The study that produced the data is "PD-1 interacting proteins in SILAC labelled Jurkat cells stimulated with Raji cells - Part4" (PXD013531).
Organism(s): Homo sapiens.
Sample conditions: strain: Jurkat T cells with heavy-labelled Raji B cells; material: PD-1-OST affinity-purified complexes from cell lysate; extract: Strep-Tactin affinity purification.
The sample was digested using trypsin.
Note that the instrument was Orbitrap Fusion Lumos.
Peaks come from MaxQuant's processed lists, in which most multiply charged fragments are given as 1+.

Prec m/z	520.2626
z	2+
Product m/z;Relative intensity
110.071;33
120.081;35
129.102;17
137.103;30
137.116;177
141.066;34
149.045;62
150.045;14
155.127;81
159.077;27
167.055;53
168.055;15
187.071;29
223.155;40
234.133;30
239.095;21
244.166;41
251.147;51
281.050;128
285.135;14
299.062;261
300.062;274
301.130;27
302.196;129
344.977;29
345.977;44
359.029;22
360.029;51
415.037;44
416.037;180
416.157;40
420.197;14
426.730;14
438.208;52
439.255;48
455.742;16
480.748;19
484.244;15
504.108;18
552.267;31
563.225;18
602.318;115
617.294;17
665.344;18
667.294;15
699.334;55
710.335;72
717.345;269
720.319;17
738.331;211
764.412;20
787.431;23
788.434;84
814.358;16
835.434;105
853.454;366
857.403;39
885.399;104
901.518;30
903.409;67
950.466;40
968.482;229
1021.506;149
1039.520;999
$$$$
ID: ADK(+8.01)DYHFK(+8.01), 99%
Chemical formula: C35[13C]12H66N8[15N]4O14; Calculated mass: 1038.5105 Da; Precursor mass error: +0.1 ppm; Intensity explained: 61%; Backbone bonds with an ion: 7 of 7; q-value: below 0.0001; Source protein: Nucleophosmin (NPM1, P06748); Order taken from the database: none
Annotation: H immonium 110.071 | F immonium 120.081 | y1-H2O 137.116 | y1 155.127 | a2 159.077 | b2 187.071 | y2 302.196 | internal-DYH 416.157 | b4-H2O 420.197 | b4 438.208 | y3 439.255 | internal-K(+8.01)DYH 552.267 | internal-DYHF 563.225 | y4 602.318 | y5-H2O 699.334 | a6 710.335 | y5 717.345 | b6-H2O 720.319 | b6 738.331 | y6 853.454 | a7 857.403 | b7 885.399 | y7-H2O 950.466 | y7 968.482 | precursor 1039.520